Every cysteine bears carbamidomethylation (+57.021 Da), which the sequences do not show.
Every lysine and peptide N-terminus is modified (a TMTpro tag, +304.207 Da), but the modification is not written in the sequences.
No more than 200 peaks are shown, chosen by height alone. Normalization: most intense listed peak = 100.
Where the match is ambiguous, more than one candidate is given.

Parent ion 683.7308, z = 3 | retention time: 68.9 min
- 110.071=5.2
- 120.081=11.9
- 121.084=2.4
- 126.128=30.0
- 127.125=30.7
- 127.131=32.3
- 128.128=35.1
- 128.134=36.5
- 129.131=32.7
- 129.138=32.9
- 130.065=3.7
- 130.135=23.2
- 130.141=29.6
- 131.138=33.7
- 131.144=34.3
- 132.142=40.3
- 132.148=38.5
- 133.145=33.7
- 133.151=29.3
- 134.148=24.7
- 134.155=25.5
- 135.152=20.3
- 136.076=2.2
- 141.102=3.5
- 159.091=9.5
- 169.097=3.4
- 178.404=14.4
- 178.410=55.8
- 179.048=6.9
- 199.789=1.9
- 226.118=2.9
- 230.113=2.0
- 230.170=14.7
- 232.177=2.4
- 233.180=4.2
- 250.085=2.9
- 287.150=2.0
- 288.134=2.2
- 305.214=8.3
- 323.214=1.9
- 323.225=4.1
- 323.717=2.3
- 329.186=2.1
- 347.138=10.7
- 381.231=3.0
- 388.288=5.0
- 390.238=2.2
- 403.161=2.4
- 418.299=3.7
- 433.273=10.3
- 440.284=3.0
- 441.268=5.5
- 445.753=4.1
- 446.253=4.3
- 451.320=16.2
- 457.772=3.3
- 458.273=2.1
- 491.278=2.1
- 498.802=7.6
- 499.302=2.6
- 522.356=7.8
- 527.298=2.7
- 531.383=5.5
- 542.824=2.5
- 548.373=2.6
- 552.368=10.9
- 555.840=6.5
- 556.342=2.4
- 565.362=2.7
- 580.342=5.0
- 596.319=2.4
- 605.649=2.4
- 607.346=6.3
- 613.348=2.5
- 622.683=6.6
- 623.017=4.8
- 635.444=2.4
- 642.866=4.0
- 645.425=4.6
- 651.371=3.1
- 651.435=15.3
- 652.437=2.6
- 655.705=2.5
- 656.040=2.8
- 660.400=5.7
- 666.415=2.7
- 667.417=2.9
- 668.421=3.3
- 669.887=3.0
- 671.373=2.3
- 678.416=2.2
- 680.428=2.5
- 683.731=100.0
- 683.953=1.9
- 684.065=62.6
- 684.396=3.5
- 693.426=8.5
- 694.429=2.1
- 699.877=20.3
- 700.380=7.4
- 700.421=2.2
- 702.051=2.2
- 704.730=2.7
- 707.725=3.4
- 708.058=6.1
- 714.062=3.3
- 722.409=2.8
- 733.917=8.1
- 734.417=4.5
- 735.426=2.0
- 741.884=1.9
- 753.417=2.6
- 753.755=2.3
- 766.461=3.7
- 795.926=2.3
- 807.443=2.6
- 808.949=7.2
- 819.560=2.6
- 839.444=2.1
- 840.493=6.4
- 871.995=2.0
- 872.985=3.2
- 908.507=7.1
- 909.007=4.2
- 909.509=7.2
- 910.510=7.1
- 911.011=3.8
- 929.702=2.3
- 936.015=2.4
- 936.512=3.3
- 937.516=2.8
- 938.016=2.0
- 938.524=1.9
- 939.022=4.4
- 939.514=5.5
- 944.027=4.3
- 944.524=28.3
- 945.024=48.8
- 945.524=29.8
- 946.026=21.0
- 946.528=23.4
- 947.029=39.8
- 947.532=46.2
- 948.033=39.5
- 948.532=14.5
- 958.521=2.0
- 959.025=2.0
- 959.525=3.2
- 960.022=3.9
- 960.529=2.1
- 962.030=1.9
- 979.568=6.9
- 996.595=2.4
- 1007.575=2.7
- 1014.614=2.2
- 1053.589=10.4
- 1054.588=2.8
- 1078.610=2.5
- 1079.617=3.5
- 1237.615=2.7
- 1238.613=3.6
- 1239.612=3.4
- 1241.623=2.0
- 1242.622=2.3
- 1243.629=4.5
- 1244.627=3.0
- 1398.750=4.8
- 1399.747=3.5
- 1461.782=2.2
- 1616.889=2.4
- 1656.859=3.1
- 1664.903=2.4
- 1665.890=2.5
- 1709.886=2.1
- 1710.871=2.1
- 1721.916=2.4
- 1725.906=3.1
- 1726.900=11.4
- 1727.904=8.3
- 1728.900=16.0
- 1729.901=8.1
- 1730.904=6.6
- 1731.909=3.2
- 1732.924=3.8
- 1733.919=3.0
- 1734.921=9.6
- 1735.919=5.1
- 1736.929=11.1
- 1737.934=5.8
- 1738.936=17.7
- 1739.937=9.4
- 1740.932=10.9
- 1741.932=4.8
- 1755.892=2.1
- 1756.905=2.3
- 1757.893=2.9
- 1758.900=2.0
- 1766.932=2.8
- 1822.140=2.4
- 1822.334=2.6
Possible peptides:
- QFLFRPW(kyn)DVTK: good, 85%
Mods: oxidation to kynurenine on W7
Chemical formula: C85[13C]14H151N19[15N]4O23
Calculated monoisotopic mass: 2048.1704 Da
Error: +0.1 ppm
Explained intensity: 50%
Backbone bonds with an ion: 9 of 10
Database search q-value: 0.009
From protein: Ubiquitin-like modifier-activating enzyme 1 (UBA1, P22314)
Position in protein: 516-526
Species: Homo sapiens
Precursor neutral mass: 2048.171 Da
Order not shown by the fragments: P6-W7
Assignments:
  451.320 y1 +K
  552.368 y2 +T
  651.435 y3 +V
  766.461 y4 +D
  1053.589 y6 +PW(kyn)
  527.298 y6++
  433.273 b1 +Q
  580.342 b2 +F
  693.426 b3 +L
  840.493 b4 +F
  996.595 b5 +R
  498.802 b5++
  1398.750 b8 +PW(kyn)D
  699.877 b8++
  979.568 b5-NH3
  683.731 prec+++
  403.161 int. PW(kyn)D
  120.081 imm F
  159.091 imm W
  305.214 cleaved tag
  126.128 tag reporter
  127.125 tag reporter
  127.131 tag reporter
  128.128 tag reporter
  128.134 tag reporter
  129.131 tag reporter
  129.138 tag reporter
  130.135 tag reporter
  130.141 tag reporter
  131.138 tag reporter
  131.144 tag reporter
  132.142 tag reporter
  132.148 tag reporter
  133.145 tag reporter
  133.151 tag reporter
  134.148 tag reporter
  134.155 tag reporter
  135.152 tag reporter
  121.084 imm F 13C
  499.302 b5++ 13C
  652.437 y3 13C
  684.065 prec+++ 13C
  684.396 prec+++ 13C2
  694.429 b3 13C
  700.380 b8++ 13C
  1054.588 y6 13C
  1399.747 b8 13C

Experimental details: Biological source: Homo sapiens. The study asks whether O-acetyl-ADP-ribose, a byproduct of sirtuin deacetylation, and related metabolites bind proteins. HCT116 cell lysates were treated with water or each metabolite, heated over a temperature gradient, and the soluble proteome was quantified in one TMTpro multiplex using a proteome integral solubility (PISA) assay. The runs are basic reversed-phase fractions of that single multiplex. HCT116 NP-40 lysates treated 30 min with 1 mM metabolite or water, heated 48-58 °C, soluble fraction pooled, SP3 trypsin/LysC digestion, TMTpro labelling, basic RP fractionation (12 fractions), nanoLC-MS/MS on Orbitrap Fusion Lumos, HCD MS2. Recorded for this sample: strain: HCT116; material: cell lysate; extract: soluble fraction after 48-58 °C heat gradient; multiplexed treatments: water control, O-acetyl-ADP-ribose, ADP-ribose, nicotinamide, NAD, AMP (1 mM each). The digest was prepared with trypsin. Run on Orbitrap Fusion Lumos, fragmented with HCD.